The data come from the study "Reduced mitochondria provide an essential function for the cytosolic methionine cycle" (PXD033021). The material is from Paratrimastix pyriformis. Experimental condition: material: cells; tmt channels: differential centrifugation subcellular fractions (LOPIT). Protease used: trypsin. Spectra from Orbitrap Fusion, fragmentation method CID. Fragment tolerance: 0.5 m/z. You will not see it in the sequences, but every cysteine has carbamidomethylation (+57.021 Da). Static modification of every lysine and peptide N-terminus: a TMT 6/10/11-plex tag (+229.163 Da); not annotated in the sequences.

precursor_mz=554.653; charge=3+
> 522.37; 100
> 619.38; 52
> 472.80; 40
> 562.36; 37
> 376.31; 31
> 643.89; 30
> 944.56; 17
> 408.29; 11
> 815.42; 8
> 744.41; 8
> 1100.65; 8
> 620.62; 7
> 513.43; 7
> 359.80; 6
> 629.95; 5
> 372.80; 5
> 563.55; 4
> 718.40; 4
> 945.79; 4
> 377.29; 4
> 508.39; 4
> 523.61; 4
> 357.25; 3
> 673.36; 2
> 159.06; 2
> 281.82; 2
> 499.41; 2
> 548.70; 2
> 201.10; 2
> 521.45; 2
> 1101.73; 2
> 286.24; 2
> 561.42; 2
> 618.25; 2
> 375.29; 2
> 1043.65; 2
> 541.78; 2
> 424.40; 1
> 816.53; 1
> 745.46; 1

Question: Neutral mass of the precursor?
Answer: (m/z − 1.00728) × 3 = 1660.937 Da.

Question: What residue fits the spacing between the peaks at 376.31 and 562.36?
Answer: It works out to 186.05, which fits tryptophan (W) (residue mass 186.08).

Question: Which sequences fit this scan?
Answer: LGCLAAEVGWK, 99%

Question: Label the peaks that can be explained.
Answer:
ion	m/z
y1	376.31
y2	562.36
y2++	281.82
y3	619.38
y4	718.40
y4++	359.80
b4	673.36
b5	744.41
b5++	372.80
b6	815.42
b6++	408.29
b7	944.56
b7++	472.80
b8	1043.65
b8++	522.37
b9	1100.65
b10++	643.89
b8-H2O++	513.43
prec-H2O+++	548.70
imm. W	159.06
y1 isotope	377.29
y2 isotope	563.55
b5 isotope	745.46
b6 isotope	816.53
b9 isotope	1101.73

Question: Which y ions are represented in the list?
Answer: y1, y2, y3 and y4.

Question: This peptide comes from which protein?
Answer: 60S ribosomal protein L13a (PAPYR_5686, A0ABQ8UI61), residues 154 to 164.

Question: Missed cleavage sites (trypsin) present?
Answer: The peptide contains none.

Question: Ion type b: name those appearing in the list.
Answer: b4, b5, b6, b7, b8, b9 and b10.